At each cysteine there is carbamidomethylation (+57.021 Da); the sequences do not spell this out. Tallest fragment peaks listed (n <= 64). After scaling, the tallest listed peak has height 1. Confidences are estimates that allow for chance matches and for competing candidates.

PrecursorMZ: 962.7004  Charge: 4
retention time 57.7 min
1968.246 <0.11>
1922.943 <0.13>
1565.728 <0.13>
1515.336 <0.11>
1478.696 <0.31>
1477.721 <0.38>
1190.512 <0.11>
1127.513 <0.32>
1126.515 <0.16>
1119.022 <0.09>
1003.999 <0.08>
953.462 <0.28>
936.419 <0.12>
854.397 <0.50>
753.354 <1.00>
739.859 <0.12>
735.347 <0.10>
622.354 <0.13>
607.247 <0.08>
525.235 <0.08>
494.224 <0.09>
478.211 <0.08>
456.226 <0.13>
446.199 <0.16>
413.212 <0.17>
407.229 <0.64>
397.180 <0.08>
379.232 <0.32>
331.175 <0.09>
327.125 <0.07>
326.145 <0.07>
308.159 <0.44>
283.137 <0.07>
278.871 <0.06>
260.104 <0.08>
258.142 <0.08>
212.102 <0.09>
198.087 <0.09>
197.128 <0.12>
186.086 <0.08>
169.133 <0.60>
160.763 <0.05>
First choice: [Gln->pyro-Glu]-QVPVMQGTGMQGASIQGGSQPGGFSPGQNQVTPQDHEK 60%
Ion assignments:
413.212 y3
753.354 y6
854.397 y7
953.462 y8
1126.515 y22++
308.159 b3
407.229 b4
258.142 y2-H2O
735.347 y6-H2O
379.232 a4
169.133 internal-VP-CO
186.086 internal-QG
197.128 internal-VP
212.102 internal-PGG
260.104 internal-MQ
283.137 internal-QPG
397.180 internal-PGQN
446.199 internal-PGGFS
456.226 internal-PVMQ
607.247 internal-PQDHE

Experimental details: Derived from Homo sapiens. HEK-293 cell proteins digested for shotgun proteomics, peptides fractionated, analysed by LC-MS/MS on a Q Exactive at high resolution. Conditions of this sample: strain: HEK-293; material: cells; method: Q Exactive shotgun LC-MS/MS. The proteins underwent trypsin digestion. Frag. method: HCD.